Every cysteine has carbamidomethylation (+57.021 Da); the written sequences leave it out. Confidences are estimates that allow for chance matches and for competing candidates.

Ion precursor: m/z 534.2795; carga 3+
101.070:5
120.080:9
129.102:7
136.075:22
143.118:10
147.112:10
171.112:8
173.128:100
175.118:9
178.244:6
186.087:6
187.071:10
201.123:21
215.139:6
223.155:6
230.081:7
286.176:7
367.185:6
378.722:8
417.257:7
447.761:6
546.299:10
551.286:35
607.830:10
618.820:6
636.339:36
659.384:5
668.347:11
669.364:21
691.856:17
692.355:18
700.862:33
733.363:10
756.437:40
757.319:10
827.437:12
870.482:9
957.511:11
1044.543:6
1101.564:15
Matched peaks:
175.118,y1 +R
417.257,y3 +NK
546.299,y4 +E
659.384,y5 +I
756.437,y6 +P
378.722,y6^2
870.482,y7 +N
957.511,y8 +S
1044.543,y9 +S
1101.564,y10 +G
551.286,y10^2
607.830,y11^2 +L
636.339,y12^2 +G
700.862,y13^2 +E
201.123,b2 +TV
691.856,y13-H2O^2
173.128,a2
143.118,int. GL-CO
171.112,int. GL
187.071,int. EG
692.355,y13-H2O^2+i
Leading candidate: TVEGLGSSNPIENKR - 99%
Monoisotopic mass: 1599.8216 Da
Error: -3.1 ppm
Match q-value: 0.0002
Precursor neutral mass: 1599.817 Da
Residues whose order the peaks leave open: T1-V2, N13-K14

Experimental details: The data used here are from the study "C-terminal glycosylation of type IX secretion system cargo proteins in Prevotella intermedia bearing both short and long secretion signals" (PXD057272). The sample analysed here came from Prevotella intermedia ATCC 25611 = DSM 20706. Digestion protease: trypsin. Recorded with HCD fragmentation (instrument: Orbitrap Fusion Lumos).